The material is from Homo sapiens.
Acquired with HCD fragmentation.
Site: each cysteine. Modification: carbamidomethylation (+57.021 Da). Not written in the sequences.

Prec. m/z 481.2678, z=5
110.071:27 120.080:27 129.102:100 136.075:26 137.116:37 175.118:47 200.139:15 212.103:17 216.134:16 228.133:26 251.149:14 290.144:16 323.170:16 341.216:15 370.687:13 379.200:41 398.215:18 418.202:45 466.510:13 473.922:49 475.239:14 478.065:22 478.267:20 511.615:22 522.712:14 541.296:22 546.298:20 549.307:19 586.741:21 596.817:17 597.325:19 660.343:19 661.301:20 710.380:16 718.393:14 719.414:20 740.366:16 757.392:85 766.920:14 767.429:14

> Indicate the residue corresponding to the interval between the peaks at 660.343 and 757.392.
The match is proline (P): gap 97.049, residue mass 97.053.

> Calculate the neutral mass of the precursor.
Neutral mass: 2401.303 Da; formula: (m/z − 1.00728) × 5.

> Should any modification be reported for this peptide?
No modification to report.

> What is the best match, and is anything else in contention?
PSKLDSGKELHINLIPNKQDR
Probability: 0.99
Other possibilities: none in contention

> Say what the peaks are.
110.071 -> imm(H), 175.118 -> y1, 200.139 -> int IN-CO, 212.103 -> int PN, 216.134 -> int SK, 228.133 -> int IN, 251.149 -> int LH, 290.144 -> y2, 341.216 -> int INL, 370.687 -> y6-NH3^2, 379.200 -> y6^2, 398.215 -> b11^3, 418.202 -> y3, 473.922 -> b13^3, 511.615 -> b14^3, 541.296 -> b5, 546.298 -> y4, 549.307 -> y9^2, 596.817 -> b11^2, 660.343 -> y5, 710.380 -> b13^2, 740.366 -> y6-NH3, 757.392 -> y6, 766.920 -> b14^2